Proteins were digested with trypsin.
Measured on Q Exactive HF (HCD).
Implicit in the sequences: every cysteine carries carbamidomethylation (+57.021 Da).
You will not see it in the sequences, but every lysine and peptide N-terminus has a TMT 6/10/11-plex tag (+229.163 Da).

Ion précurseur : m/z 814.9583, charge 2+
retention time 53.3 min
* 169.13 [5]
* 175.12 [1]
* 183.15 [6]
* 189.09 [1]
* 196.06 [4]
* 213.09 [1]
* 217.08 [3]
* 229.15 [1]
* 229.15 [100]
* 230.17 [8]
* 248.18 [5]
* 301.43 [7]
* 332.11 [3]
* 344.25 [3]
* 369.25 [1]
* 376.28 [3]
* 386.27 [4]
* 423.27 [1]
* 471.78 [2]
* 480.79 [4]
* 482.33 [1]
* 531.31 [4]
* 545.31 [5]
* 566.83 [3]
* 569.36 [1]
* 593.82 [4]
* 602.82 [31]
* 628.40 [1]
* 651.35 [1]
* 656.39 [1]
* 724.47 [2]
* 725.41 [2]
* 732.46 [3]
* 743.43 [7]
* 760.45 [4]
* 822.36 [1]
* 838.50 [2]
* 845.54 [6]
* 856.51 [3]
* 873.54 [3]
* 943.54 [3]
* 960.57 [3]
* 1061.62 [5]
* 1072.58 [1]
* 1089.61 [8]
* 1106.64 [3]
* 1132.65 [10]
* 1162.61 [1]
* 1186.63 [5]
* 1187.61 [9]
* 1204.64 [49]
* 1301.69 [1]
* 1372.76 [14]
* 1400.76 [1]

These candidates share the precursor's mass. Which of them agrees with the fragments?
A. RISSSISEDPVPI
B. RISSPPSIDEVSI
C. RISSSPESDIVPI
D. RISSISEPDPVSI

RISSSISEDPVPI, labeled A. Looking at matched b and y ions, we get 13 for A, 1 for B, 6 for C and 2 for D.

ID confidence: almost certain, 99%
Labelled peaks:
- y2, 229.15
- b1, 386.27
- b5, 760.45
- b6, 873.54
- b7, 960.57
- b7++, 480.79
- b8, 1089.61
- b8++, 545.31
- b9, 1204.64
- b9++, 602.82
- b10, 1301.69
- b10++, 651.35
- b11, 1400.76
- b2-NH3, 482.33
- b3-NH3, 569.36
- b4-NH3, 656.39
- b5-NH3, 743.43
- b6-NH3, 856.51
- b7-NH3, 943.54
- b7-H2O++, 471.78
- b8-NH3, 1072.58
- b9-H2O, 1186.63
- b9-NH3, 1187.61
- b9-H2O++, 593.82
- a5, 732.46
- a6, 845.54
- a8, 1061.62
- a11, 1372.76
- int(SE-CO), 189.09
- int(DP), 213.09
- int(SE), 217.08
- int(SED), 332.11
- whole tag, 230.17